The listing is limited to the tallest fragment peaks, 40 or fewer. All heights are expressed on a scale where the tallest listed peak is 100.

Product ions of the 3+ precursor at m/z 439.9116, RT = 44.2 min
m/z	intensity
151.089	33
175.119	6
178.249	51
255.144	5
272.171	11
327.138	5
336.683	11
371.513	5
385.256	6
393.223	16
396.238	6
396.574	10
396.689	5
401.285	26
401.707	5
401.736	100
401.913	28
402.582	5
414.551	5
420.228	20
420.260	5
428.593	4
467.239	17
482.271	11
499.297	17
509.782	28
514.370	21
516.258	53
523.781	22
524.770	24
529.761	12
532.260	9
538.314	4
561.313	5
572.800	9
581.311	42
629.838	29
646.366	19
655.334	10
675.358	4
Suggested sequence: RIMDRFNLPR
ID confidence: 99%
Modifications: none | Formula: C57H96N20O14S | Mass error: -0.4 ppm | Matched intensity: 55% | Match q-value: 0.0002 | Protein match: ATP-dependent RNA helicase DHX15 (DHX15, O43143) | Organism: Homo sapiens
Matched peaks:
y1	175.119
y2	272.171
y3	385.256
y4	499.297
y5	646.366
y6 2+	401.736
y8 2+	524.770
y9 2+	581.311
b4	516.258
b5 2+	336.683
b7 2+	467.239
b8 2+	523.781
y2-NH3	255.144
y4-NH3	482.271
y6-NH3 2+	393.223
y9-NH3 2+	572.800
b5-NH3	655.334
b6-NH3 2+	401.707

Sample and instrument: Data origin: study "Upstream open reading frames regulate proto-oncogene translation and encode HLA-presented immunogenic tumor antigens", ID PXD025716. This one is from Homo sapiens. Sample conditions: material: CD34-enriched hematopoietic progenitor cells from mobilized blood; clinical group: benign (no hematological malignancy); extract: HLA class I peptides (W6/32 immunoaffinity); method: nano-LC-MS/MS, Orbitrap Fusion Lumos, CID, positive. Digestion enzyme: none used. Peptide fragmentation: CID.